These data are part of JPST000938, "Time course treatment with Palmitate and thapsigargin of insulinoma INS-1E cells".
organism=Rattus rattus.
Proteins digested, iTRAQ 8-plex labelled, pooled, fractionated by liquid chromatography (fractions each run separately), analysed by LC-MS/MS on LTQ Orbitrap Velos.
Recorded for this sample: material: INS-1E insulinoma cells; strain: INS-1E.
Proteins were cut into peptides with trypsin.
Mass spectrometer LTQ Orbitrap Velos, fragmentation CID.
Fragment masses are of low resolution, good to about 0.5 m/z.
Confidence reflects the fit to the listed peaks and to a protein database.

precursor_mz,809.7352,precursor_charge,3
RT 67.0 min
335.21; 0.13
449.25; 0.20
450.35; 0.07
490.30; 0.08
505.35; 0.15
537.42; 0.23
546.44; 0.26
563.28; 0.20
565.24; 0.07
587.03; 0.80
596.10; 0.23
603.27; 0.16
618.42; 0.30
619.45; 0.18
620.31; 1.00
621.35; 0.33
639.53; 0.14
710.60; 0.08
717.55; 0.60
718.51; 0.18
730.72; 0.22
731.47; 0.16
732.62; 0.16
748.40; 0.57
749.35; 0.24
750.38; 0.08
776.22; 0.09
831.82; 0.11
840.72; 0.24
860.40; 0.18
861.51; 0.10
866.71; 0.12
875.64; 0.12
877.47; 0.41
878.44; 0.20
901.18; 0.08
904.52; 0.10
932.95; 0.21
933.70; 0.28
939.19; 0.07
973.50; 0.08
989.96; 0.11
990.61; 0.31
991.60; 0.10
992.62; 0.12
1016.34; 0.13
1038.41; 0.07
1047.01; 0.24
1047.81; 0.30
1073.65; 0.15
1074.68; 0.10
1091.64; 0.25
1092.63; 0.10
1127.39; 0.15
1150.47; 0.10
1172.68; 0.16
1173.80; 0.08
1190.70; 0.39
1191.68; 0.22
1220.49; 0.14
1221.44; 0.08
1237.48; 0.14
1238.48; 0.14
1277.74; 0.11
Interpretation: [iTRAQ8plex]-TVLVASDTVSC[Carbamidomethyl]LEQGNNC[Carbamidomethyl]R (prob. 99%)
Mods: an iTRAQ 8-plex tag on the N-terminus, carbamidomethylation on C11 and carbamidomethylation on C18 | Calculated monoisotopic mass: 2426.1837 Da | Mass error: +0.0 ppm | Share of listed intensity explained: 75% | Backbone bonds with an ion: 14 of 18 | Protein: Kinesin family member 4A (Kif4a, E9PSJ3) | Observed mass: 2426.184 Da
Fragment ions: y2 335.21 | y3 449.25 | y4 563.28 | y5 620.31 | y6 748.40 | y7 877.47 | y9 1150.47 | y10 1237.48 | b2 505.35 | b3 618.42 | b4 717.55 | b6 875.64 | b8 1091.64 | b9 1190.70 | b9²⁺ 596.10 | b10 1277.74 | b10²⁺ 639.53 | b12²⁺ 776.22 | b13²⁺ 840.72 | b14²⁺ 904.52 | b15²⁺ 932.95 | b16²⁺ 989.96 | b17²⁺ 1047.01 | b18²⁺ 1127.39 | y5-NH3 603.27 | y7-NH3 860.40 | y8-NH3 973.50 | y10-NH3 1220.49 | b8-H2O 1073.65 | b9-H2O²⁺ 587.03 | b11-H2O²⁺ or y12-H2O²⁺ 710.60 | b7 or y8 990.61 | y3 13C 450.35 | y5 13C 621.35 | b4 13C 718.51 | y6 13C 749.35 | y7-NH3 13C 861.51 | y7 13C 878.44 | b8-H2O 13C 1074.68 | b8 13C 1092.63 | b9 13C 1191.68 | y10-NH3 13C 1221.44